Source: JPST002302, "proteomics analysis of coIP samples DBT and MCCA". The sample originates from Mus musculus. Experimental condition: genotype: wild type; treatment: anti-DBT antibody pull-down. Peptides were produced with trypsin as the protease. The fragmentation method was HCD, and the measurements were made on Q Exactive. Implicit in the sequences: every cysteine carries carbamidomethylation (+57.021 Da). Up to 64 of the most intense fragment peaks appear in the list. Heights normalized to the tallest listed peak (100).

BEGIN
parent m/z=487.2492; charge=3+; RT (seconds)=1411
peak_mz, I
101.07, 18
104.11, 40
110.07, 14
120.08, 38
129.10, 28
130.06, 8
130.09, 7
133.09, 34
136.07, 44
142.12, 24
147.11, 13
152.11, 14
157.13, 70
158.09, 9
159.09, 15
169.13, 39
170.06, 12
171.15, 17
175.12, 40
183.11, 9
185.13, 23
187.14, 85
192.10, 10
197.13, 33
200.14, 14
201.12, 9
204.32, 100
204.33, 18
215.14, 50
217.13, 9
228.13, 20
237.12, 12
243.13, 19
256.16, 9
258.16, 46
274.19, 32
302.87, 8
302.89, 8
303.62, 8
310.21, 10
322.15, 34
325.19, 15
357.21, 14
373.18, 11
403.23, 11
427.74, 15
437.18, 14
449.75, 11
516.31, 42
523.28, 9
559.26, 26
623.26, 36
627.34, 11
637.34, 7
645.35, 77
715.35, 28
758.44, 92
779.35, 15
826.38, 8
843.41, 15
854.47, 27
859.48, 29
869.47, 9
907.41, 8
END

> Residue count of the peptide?
13 residues.

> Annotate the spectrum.
157.13 -> a2, 258.16 -> y2-CH4SO, 175.12 -> y1, 623.26 -> y4, 322.15 -> y2, 715.35 -> y6-CH4SO, 559.26 -> y4-CH4SO, 185.13 -> b2, 101.07 -> immonium Q, 843.41 -> y7-CH4SO, 779.35 -> y6, 159.09 -> immonium W, 357.21 -> b4, 437.18 -> y3, 373.18 -> y3-CH4SO, 158.09 -> y1-NH3, 256.16 -> b3, 303.62 -> y4-NH3++, 907.41 -> y7

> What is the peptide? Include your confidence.
1. AIATPVQGVWDM[Oxidation]R - 0.99

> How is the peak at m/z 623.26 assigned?
The identity of the m/z 623.26 peak is y4: the last 4 residues (WDMR), charge 1+.